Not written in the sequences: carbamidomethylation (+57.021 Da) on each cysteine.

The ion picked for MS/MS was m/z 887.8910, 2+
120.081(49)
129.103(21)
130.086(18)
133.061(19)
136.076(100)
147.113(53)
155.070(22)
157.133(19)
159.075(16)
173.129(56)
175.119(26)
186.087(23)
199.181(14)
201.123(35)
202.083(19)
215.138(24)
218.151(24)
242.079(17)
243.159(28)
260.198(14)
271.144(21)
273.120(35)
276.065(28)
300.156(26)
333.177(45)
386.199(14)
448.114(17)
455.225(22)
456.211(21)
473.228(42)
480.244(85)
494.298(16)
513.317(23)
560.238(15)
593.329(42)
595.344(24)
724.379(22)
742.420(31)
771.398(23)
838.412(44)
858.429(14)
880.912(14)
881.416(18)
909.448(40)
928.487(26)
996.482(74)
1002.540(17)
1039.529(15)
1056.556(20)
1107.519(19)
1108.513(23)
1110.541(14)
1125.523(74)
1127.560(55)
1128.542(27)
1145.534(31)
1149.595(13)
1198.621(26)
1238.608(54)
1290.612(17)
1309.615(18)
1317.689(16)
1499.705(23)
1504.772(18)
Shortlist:
1) DCGDEAAQWFTSFLK	secure
Chemical formula: C79H111N19O26S
Calculated mass: 1773.7668 Da
Explained intensity: 21%
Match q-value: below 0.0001
What each peak is:
120.081(49) "imm F"
129.103(21) "y1-H2O"
130.086(18) "y1-NH3"
133.061(19) "?"
136.076(100) "?"
147.113(53) "y1"
155.070(22) "?"
157.133(19) "?"
159.075(16) "?"
173.129(56) "?"
175.119(26) "?"
186.087(23) "?"
199.181(14) "?"
201.123(35) "?"
202.083(19) "?"
215.138(24) "?"
218.151(24) "?"
242.079(17) "?"
243.159(28) "?"
260.198(14) "y2"
271.144(21) "?"
273.120(35) "?"
276.065(28) "b2"
300.156(26) "?"
333.177(45) "?"
386.199(14) "?"
448.114(17) "b4"
455.225(22) "?"
456.211(21) "?"
473.228(42) "?"
480.244(85) "?"
494.298(16) "y4"
513.317(23) "?"
560.238(15) "?"
593.329(42) "?"
595.344(24) "y5"
724.379(22) "?"
742.420(31) "y6"
771.398(23) "?"
838.412(44) "?"
858.429(14) "?"
880.912(14) "?"
881.416(18) "?"
909.448(40) "?"
928.487(26) "y7"
996.482(74) "?"
1002.540(17) "?"
1039.529(15) "y8-NH3"
1056.556(20) "y8"
1107.519(19) "?"
1108.513(23) "?"
1110.541(14) "y9-NH3"
1125.523(74) "?"
1127.560(55) "?"
1128.542(27) "?"
1145.534(31) "?"
1149.595(13) "?"
1198.621(26) "y10"
1238.608(54) "?"
1290.612(17) "?"
1309.615(18) "?"
1317.689(16) "?"
1499.705(23) "y13"
1504.772(18) "?"
Another precursor seems to contribute: SLSNAINASTGEYLLESANMLFGEK/3 at m/z 887.10, with b2 at 201.123, y3 at 333.177, y4 at 480.244, y5 at 593.329, b8 at 771.398, y7 at 838.412, b9 at 858.429, y8 at 909.448, y9 at 996.482, y10 at 1125.523, y11 at 1238.608

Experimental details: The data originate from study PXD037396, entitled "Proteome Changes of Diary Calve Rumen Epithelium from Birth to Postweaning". Source species: Bos taurus. Sample conditions: strain: Holstein; material: rumen epithelium. The proteins were cleaved with trypsin. The fragmentation method was HCD, and the measurements were made on Q Exactive HF.